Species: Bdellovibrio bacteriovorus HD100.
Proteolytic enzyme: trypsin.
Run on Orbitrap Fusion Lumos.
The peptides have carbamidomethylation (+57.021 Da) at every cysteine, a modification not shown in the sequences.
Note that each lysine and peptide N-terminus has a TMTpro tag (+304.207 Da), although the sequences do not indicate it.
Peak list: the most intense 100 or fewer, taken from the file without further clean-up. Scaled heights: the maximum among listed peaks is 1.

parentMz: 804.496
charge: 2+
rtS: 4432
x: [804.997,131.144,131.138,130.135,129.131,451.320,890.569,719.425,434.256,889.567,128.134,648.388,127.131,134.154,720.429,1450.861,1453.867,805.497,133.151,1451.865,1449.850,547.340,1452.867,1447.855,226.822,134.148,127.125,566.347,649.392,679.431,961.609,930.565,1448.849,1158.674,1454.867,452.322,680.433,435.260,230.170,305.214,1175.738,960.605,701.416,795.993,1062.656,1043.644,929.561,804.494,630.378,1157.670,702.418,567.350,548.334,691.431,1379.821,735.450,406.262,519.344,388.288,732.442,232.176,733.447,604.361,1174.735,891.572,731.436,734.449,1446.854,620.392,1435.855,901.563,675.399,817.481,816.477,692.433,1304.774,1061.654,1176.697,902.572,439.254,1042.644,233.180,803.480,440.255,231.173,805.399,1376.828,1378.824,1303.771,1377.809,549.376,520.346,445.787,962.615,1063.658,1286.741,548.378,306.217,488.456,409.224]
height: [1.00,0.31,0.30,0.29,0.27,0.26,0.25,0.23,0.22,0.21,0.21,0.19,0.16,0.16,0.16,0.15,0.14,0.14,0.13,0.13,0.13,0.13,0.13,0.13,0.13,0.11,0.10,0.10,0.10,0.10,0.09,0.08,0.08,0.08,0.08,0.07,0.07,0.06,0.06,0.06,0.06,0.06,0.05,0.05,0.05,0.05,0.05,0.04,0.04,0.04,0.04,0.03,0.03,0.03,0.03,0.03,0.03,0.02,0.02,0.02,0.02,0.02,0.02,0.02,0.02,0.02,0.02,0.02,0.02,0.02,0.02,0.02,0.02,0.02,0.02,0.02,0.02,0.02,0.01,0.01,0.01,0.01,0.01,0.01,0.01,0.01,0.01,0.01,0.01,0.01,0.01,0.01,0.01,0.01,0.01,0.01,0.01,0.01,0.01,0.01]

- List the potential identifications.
  ELTAPILDK (99%)

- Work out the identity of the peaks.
  127.13: reporter ion
127.13: reporter ion
128.13: reporter ion
129.13: reporter ion
130.14: reporter ion
131.14: reporter ion
131.14: reporter ion
133.15: reporter ion
134.15: reporter ion
134.15: reporter ion
305.21: whole tag
306.22: whole tag iso1
406.26: a(1)
434.26: b(1)
435.26: b(1) iso1
439.25: internal PILD
451.32: y(1)
452.32: y(1) iso1
519.34: a(2)
520.35: a(2) iso1
547.34: b(2)
548.33: y(2)-H2O
566.35: y(2)
567.35: y(2) iso1
620.39: a(3)
630.38: b(3)-H2O
648.39: b(3)
649.39: b(3) iso1
679.43: y(3)
680.43: y(3) iso1
691.43: a(4)
692.43: a(4) iso1
701.42: b(4)-H2O
702.42: b(4)-H2O iso1
719.43: b(4)
720.43: b(4) iso1
804.49: parent²⁺
816.48: b(5)
817.48: b(5) iso1
889.57: y(5)
901.56: a(6)
902.57: a(6) iso1
929.56: b(6)
960.61: y(6)
1042.64: b(7)
1043.64: y(7)-H2O
1061.65: y(7)
1157.67: b(8)
1174.74: y(8)

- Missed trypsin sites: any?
  None were missed.

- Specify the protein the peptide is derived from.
  OmpH protein (ompH, Q6MMX8), residues 113 to 121.

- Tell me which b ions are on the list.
  b1, b2, b3, b4, b5, b6, b7 and b8.

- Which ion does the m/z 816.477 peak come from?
  The peak at m/z 816.477 is b(5): the first 5 residues (ELTAP), charge 1+.